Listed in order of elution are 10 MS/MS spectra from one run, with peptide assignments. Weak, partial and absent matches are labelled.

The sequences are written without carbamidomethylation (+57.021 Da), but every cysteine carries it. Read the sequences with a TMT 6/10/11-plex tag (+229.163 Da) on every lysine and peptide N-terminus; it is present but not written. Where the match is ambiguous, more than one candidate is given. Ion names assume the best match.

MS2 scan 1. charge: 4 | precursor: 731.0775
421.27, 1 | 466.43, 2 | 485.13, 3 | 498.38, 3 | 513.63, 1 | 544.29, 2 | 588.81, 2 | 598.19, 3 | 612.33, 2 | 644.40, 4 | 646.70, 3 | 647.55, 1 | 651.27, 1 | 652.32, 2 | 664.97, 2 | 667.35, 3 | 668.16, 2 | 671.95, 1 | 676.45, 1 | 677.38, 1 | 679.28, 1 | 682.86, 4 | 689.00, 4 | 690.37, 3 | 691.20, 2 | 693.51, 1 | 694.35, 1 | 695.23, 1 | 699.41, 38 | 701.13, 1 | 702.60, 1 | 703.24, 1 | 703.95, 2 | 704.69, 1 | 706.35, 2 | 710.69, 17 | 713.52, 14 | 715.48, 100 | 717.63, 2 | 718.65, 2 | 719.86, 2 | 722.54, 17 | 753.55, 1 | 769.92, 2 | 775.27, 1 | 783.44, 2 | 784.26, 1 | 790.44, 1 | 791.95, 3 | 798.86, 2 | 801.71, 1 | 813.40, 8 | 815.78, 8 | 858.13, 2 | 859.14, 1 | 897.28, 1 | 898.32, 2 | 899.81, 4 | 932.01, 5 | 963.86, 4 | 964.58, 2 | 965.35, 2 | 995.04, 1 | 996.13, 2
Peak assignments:
mz,ion
498.38,y7^2+
715.48,b6
815.78,b13^2+
963.86,b16^2+
813.40,b20^3+
Peptide candidates:
1. AAASGQPRPEM(+15.99)QCPAEHEEDM(+15.99)YR (0.90)
Elemental formula: C116[13C]4H186N35[15N]O43S3; Backbone bonds with an ion: 4 of 22; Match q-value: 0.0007; Precursor neutral mass: 2920.281 Da

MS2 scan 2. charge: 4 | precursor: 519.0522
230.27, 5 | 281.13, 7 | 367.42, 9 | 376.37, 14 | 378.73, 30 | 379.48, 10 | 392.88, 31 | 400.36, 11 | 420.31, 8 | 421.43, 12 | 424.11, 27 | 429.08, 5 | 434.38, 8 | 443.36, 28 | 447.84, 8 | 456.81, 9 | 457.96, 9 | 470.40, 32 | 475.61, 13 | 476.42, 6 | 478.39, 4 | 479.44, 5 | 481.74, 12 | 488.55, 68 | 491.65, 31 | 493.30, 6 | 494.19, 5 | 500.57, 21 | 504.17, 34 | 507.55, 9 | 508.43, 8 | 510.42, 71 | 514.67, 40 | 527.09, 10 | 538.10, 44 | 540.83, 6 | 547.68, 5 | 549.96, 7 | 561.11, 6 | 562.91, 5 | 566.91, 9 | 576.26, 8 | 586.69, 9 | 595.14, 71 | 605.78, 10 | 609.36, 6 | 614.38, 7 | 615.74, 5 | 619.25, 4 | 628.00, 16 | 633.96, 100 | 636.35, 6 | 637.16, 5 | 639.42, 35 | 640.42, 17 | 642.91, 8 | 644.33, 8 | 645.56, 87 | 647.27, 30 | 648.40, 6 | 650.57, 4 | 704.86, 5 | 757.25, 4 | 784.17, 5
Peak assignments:
mz,ion
376.37,y1
367.42,y2^2+
488.55,y4^2+
538.10,y5^2+
595.14,y6^2+
645.56,y7^2+
576.26,b2
647.27,b3
392.88,b4^2+
443.36,b5^2+
500.57,b6^2+
549.96,b7^2+
614.38,b8^2+
566.91,b10^3+
434.38,b5-18^2+
619.25,a3
514.67,precursor-18^4+
648.40,b3 M+1
Peptide candidates:
1. WCAHTNVELKK (0.99)
Elemental formula: C85[13C]12H156N21[15N]3O23S; Backbone bonds with an ion: 9 of 10; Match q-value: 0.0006; Precursor neutral mass: 2072.180 Da

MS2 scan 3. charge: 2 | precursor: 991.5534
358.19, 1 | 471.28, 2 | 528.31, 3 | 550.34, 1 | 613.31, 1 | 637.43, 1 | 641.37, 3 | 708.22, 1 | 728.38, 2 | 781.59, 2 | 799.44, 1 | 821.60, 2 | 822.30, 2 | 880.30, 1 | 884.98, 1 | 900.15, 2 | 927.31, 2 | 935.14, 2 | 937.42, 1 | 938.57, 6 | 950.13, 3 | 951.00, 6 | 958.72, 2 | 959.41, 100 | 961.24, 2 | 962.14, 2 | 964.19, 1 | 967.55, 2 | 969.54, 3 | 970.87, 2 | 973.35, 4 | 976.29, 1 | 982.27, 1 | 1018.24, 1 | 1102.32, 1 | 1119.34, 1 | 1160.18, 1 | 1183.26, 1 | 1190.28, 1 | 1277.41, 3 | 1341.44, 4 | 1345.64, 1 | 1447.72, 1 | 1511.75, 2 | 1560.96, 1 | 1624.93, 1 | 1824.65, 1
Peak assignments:
mz,ion
528.31,b3
641.37,b4
728.38,b5
1345.64,b11
Peptide candidates:
1. QLGISATM(+15.99)LNASSSK (0.90)
Elemental formula: C78[13C]8H150N20[15N]2O28S; Backbone bonds with an ion: 4 of 14; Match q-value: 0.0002; Precursor neutral mass: 1981.092 Da

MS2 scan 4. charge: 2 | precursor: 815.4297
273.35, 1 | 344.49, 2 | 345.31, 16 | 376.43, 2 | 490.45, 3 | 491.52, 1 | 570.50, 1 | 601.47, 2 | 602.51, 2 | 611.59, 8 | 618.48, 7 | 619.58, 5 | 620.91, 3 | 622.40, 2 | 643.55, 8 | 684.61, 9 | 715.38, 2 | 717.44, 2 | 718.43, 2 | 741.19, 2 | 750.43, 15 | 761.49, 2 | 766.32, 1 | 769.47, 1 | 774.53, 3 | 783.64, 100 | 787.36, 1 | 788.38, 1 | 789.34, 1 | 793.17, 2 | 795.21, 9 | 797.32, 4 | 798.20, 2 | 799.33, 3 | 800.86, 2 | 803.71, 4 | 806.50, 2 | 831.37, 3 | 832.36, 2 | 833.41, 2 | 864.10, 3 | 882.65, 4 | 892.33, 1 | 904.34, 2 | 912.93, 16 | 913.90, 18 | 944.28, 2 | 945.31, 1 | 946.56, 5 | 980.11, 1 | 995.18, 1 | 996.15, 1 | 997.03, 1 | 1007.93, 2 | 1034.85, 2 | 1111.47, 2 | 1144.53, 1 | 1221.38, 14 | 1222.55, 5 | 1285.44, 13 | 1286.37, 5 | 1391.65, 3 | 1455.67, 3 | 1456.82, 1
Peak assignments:
mz,ion
684.61,y6
797.32,y7
1285.44,y11
643.55,y11^2+
345.31,b1
946.56,b6
1455.67,b11
806.50,precursor-18^2+
798.20,y7 M+1
1286.37,y11 M+1
1456.82,b11 M+1
Peptide candidates:
1. DPPM(+15.99)FIPTPVDR (0.90)
Elemental formula: C71[13C]4H117N16[15N]O21S; Backbone bonds with an ion: 4 of 11; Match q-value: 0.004; Precursor neutral mass: 1628.845 Da

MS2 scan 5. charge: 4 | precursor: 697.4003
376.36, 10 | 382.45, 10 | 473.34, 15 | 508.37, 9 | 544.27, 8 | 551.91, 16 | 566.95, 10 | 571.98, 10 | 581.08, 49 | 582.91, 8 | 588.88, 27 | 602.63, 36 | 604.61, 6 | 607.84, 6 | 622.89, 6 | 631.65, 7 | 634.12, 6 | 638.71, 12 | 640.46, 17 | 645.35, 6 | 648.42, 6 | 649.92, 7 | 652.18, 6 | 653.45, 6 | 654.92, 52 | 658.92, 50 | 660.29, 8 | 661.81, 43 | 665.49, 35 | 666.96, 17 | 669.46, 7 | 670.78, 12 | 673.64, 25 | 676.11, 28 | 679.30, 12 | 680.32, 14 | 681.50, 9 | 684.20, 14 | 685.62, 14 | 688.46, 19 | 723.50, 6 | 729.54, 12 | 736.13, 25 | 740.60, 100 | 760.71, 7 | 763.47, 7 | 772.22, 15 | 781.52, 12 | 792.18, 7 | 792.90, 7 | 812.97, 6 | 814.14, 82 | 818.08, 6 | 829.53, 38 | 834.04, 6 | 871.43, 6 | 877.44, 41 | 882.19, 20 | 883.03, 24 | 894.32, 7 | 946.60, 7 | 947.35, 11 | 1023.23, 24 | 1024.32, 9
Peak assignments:
mz,ion
376.36,y1
473.34,y2
508.37,y5^2+
551.91,y6^2+
602.63,y7^2+
658.92,y8^2+
740.60,y9^2+
814.14,y10^2+
588.88,y11^3+
947.35,y12^2+
829.53,y18^3+
680.32,b5
781.52,b6
894.32,b7
581.08,b9^2+
736.13,b11^2+
729.54,b16^3+
772.22,b17^3+
763.47,b6-18
571.98,b9-18^2+
877.44,b14-18^2+ or b7-17
Peptide candidates:
1. APPNATLEHFYLTSGKQPK (0.99)
Elemental formula: C120[13C]12H207N28[15N]3O34; Backbone bonds with an ion: 14 of 18; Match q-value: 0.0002; Precursor neutral mass: 2785.572 Da

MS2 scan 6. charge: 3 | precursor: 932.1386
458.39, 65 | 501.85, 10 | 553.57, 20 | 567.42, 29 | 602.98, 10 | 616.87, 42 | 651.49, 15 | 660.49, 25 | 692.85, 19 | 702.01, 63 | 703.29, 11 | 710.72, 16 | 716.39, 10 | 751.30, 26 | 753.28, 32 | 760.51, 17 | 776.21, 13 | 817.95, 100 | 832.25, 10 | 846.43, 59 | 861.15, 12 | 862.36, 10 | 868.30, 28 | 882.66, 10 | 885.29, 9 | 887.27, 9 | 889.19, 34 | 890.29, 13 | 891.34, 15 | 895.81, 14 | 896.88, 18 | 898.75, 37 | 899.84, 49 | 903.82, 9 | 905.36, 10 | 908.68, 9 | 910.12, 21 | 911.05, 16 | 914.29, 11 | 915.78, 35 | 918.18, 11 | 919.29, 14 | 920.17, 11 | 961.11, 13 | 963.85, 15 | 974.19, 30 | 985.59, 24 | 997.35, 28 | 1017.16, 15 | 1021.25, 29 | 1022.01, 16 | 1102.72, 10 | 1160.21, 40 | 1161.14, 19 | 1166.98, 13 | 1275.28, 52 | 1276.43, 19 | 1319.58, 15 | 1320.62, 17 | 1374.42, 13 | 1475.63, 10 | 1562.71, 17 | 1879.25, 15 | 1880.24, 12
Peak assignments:
mz,ion
753.28,y6
868.30,y7
997.35,y8
1160.21,y9
1275.28,y10
1374.42,y11
1475.63,y12
1562.71,y13
896.88,y15^2+
458.39,b4^2+
501.85,b5^2+
567.42,b6^2+
616.87,b7^2+
1319.58,b8
660.49,b8^2+
710.72,b9^2+
760.51,b10^2+
899.84,b12^2+
963.85,b13^2+
1021.25,b14^2+
1166.98,b16^2+
751.30,b10-18^2+
817.95,b11^2+ or y19^3+
1161.14,y9 M+1
1276.43,y10 M+1
Peptide candidates:
1. NKVDSMVSTVDYEDYQSVTR (0.99)
Elemental formula: C114[13C]8H194N28[15N]2O42S; Backbone bonds with an ion: 12 of 19; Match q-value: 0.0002; Precursor neutral mass: 2793.394 Da

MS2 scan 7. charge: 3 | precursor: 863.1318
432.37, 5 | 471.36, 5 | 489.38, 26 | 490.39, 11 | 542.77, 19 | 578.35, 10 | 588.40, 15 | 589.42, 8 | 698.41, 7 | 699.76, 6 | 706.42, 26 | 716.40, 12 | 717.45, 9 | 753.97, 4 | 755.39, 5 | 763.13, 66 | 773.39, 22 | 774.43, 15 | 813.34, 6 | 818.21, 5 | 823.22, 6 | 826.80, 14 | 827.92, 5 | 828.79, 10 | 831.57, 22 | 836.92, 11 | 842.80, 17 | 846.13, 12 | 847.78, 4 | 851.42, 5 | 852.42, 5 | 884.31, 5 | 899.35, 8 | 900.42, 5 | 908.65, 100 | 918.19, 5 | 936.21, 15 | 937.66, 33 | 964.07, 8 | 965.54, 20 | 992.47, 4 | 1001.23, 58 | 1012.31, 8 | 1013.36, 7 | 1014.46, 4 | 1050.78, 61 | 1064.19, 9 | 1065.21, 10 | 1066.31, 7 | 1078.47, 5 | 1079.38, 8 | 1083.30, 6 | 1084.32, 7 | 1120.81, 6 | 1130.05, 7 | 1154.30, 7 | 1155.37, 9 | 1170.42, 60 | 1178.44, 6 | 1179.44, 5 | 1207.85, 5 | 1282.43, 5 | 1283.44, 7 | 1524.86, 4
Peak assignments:
mz,ion
432.37,y4
489.38,y5
588.40,y6
716.40,y8
773.39,y9
852.42,y17^2+
813.34,b5
884.31,b6
1012.31,b7
826.80,b13^2+
1078.47,b19^2+
471.36,y5-18
755.39,y9-18
490.39,y5 M+1
Peptide candidates:
1. QVQLDAQAAQQLQYGGAVGTVGR (0.99)
Elemental formula: C108[13C]4H184N33[15N]O36; Backbone bonds with an ion: 9 of 22; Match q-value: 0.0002; Precursor neutral mass: 2586.374 Da

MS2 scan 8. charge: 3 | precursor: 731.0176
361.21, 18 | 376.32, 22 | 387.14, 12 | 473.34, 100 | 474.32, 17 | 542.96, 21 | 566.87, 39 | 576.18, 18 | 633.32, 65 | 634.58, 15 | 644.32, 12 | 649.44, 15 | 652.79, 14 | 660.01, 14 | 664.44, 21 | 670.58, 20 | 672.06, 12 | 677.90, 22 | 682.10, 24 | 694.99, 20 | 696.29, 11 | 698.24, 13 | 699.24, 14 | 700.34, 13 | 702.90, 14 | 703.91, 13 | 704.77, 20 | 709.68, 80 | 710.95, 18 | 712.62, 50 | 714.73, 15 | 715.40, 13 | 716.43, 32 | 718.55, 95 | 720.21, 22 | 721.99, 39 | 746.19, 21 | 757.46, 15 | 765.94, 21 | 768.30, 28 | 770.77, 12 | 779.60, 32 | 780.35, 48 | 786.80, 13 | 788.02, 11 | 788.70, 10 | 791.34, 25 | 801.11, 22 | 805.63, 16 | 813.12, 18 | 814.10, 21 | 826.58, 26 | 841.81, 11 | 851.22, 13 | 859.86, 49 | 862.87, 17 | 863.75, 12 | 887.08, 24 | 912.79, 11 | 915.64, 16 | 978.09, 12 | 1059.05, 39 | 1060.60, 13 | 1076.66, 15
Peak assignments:
mz,ion
376.32,y1
473.34,y2
633.32,y3
566.87,y7^2+
652.79,y9^2+
361.21,b1
779.60,b12^2+
859.86,b13^2+
746.19,y4 or y10^2+
474.32,y2 M+1
Peptide candidates:
1. MPGEGWGDPCELCPK (0.99)
Elemental formula: C89[13C]8H149N21[15N]2O28S3; Backbone bonds with an ion: 6 of 14; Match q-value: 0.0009; Precursor neutral mass: 2190.031 Da

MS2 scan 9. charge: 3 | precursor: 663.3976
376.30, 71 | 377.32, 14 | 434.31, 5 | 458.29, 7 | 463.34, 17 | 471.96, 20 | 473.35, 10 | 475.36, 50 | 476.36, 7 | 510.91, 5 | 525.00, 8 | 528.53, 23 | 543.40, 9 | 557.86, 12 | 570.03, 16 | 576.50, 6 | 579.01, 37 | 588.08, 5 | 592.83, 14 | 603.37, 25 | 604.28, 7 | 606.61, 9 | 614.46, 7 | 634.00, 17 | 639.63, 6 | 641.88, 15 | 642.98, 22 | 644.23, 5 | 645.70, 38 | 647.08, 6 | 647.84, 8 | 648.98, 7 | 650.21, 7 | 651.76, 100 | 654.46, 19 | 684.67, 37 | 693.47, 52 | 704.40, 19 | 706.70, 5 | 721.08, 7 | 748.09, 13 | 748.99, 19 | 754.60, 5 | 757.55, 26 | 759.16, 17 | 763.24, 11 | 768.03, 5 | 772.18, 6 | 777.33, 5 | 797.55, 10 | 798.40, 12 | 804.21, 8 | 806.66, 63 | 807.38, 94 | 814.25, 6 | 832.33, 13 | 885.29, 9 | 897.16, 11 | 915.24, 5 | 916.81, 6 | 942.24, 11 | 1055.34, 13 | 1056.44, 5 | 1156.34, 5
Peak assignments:
mz,ion
376.30,y1
475.36,y2
603.37,y3
704.40,y4
614.46,b4
471.96,b8^2+
528.53,b9^2+
579.01,b10^2+
642.98,b11^2+
693.47,b12^2+
757.55,b13^2+
807.38,b14^2+
458.29,y2-17
434.31,b7-18^2+
570.03,b10-18^2+
634.00,b11-18^2+
684.67,b12-18^2+
543.40,b3 or y8-18^2+
377.32,y1 M+1
476.36,y2 M+1
604.28,y3 M+1
Peptide candidates:
1. AELAASLGLTQTQVK (0.99)
Elemental formula: C82[13C]8H156N20[15N]2O27; Backbone bonds with an ion: 8 of 14; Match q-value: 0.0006; Precursor neutral mass: 1987.171 Da

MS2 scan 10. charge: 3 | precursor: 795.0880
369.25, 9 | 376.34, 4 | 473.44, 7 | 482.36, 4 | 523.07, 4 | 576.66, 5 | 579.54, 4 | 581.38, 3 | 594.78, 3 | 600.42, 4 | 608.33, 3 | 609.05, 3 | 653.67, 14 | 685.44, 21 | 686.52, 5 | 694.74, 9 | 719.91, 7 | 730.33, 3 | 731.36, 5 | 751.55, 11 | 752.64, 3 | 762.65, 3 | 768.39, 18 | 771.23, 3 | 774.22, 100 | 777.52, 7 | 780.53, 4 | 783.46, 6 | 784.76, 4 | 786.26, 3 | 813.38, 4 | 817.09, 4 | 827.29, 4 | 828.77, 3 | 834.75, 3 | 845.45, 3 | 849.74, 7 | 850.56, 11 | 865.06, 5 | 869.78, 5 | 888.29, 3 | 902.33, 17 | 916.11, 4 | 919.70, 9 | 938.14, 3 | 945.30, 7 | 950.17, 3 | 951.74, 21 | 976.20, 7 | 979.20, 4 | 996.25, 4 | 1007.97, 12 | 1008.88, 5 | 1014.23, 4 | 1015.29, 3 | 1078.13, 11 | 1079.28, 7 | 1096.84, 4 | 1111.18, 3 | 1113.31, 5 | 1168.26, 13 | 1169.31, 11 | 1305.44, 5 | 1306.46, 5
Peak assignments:
mz,ion
369.25,y3
482.36,y4
581.38,y5
653.67,y12^2+
600.42,b4
731.36,b5
817.09,b13^2+
845.45,b14^2+
902.33,b15^2+
951.74,b16^2+
1007.97,b17^2+
473.44,a3
685.44,b11-18^2+ or y19^3+
694.74,b11^2+ or y6
751.55,y7 or b12^2+
Peptide candidates:
1. TIGVMTM(+15.99)VHGDNMGLVLPPR (0.50)
2. TIGVM(+15.99)TMVHGDNMGLVLPPR (0.45)
Too few site-determining ions to place the modification firmly.
Precursor neutral mass: 2382.242 Da

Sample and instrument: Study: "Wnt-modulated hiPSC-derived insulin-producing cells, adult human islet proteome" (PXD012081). The sample material stems from Homo sapiens. The sample: run type: fraction series; material: hiPSC-derived pancreatic endocrine cells and adult pancreatic islets (mixed in TMT pool); extract: basic pH reversed-phase peptide fraction. The sample was digested using trypsin. MS instrument: Orbitrap Fusion | fragmentation: CID. Expect fragment mass errors of up to 0.5 m/z.